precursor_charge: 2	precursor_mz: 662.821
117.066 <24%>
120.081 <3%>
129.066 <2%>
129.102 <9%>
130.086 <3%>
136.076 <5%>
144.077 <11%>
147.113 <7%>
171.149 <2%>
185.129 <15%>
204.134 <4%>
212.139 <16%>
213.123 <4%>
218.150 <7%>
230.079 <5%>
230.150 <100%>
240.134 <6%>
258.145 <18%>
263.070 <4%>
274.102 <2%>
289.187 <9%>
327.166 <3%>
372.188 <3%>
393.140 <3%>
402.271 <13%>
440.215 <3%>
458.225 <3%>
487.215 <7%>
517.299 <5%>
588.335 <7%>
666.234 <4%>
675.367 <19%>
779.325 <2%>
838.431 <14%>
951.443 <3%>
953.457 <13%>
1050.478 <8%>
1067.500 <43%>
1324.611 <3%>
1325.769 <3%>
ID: (cam)-SLNDYSADLAAK 45%
Peak annotations: 230.150 a2; 1067.500 y10; 117.066 a1; 675.367 y7; 258.145 b2; 185.129 int(LA); 838.431 y8; 402.271 y4; 953.457 y9; 129.102 y1-H2O; 289.187 y3; 1050.478 y10-NH3; 147.113 y1; 588.335 y6; 218.150 y2; 487.215 b4; 240.134 b2-H2O; 517.299 y5; 136.076 imm Y; 230.079 int(ND); 393.140 int(NDY); 130.086 y1-NH3; 372.188 b3; 274.102 int(SAD)

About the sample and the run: The sample material stems from Verticillium dahliae JR2. Experimental condition: strain: JR2; material: mycelium; medium: simulated xylem medium; time: 2 days; extract: GFP pull-down eluate. The enzyme used for digestion was trypsin. The mass spectrometer was Q Exactive HF. Note that fragments of known charge are reported as if singly charged.